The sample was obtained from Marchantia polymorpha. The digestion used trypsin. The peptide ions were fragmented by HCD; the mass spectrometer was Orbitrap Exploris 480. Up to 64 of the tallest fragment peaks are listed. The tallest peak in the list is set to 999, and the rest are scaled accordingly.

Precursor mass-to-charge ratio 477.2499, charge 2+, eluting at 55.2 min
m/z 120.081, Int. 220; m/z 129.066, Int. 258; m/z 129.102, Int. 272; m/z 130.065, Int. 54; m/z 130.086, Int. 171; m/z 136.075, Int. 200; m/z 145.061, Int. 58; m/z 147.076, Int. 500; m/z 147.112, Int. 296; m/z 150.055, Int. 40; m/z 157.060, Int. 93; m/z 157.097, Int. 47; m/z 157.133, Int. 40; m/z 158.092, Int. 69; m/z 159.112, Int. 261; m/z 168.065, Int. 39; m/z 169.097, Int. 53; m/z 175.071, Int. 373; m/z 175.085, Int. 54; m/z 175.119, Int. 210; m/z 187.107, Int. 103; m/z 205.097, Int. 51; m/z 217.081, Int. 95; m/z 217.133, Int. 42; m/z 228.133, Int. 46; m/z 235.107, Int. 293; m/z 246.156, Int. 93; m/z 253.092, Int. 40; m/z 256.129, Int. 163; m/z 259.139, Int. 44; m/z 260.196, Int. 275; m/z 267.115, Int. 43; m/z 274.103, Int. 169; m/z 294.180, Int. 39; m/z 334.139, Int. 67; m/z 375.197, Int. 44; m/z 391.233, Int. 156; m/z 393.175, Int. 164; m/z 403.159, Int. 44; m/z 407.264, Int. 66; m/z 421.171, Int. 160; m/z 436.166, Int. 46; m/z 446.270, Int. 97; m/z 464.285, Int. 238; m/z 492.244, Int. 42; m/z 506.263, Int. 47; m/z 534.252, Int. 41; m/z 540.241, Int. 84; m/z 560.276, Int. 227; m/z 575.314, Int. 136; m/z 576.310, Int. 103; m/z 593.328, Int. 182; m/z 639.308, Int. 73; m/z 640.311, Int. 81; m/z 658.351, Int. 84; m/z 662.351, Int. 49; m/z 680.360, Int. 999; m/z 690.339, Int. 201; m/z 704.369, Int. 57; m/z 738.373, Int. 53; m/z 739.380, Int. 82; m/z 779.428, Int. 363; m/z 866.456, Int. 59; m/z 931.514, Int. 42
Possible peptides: {"SSVSEGFLK": "confident, 99%"}
Theoretical neutral mass: 952.4866 Da; Precursor mass error: -1.4 ppm; Precursor neutral mass: 952.485 Da; Order not shown by the fragments: none
Ion assignments: 120.081: F immonium, 129.102: y1-H2O, 130.086: y1-NH3, 147.076: a2, 147.112: y1, 157.060: b2-H2O, 159.112: internal SV-CO, 169.097: internal SV-H2O, 175.071: b2, 187.107: internal SV, 205.097: internal GF, 217.081: internal SE, 256.129: b3-H2O, 260.196: y2, 274.103: internal SEG, 334.139: internal EGF, 407.264: y3, 421.171: internal SEGF, 464.285: y4, 575.314: y5-H2O, 593.328: y5, 662.351: y6-H2O, 680.360: y6, 779.428: y7, 866.456: y8
Further peaks fit a co-eluting peptide: SSIHDVVLVGGSTR, charge 3, m/z 476.26; its peaks: 175.119: y1, 540.241: b5, 576.310: y6, 639.308: b6, 738.373: b7